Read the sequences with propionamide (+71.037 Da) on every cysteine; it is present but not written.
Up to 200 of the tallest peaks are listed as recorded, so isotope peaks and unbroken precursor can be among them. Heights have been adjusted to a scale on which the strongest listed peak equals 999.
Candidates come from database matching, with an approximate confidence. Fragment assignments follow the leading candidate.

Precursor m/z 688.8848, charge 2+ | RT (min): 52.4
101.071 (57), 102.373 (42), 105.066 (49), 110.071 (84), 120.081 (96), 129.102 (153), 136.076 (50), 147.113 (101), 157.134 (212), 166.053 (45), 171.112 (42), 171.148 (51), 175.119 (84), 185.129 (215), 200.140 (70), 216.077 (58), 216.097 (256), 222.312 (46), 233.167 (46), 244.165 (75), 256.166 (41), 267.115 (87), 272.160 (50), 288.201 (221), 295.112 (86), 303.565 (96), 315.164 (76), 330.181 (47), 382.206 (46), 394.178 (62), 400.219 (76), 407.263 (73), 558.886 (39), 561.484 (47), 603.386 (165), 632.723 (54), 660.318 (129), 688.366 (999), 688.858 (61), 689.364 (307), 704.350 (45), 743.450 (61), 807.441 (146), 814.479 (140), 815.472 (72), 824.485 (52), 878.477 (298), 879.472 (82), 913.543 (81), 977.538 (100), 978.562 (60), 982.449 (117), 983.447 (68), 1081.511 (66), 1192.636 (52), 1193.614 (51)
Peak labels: 147.113 [y1], 407.263 [y3], 603.386 [y5], 807.441 [y7], 878.477 [y8], 977.538 [y9], 1192.636 [y11], 185.129 [b2], 272.160 [b3], 400.219 [b4], 129.102 [y1-H2O], 814.479 [y8-CH4SO], 913.543 [y9-CH4SO], 382.206 [b4-H2O], 157.134 [a2], 244.165 [a3], 315.164 [int SQV], 101.071 [imm Q], 120.081 [imm F], 879.472 [y8 iso1]
Putative peptide: ALSQVAGM[Oxidation]PVFLK
Certainty: very strong
Precursor mass error: +1.2 ppm
Bond coverage: 8 of 12
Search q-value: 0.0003
Protein's organism: Bos taurus
Termini: one end was not made by the enzyme

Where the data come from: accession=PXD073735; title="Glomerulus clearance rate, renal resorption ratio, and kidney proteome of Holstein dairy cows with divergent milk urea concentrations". The sample is from Bos taurus. Sample conditions: strain: German Holstein; material: kidney cortex and medulla; medium: total mixed ration, 15% crude protein. The peptides come from proteins digested with trypsin. The mass spectrometer used for acquisition was Q Exactive HF.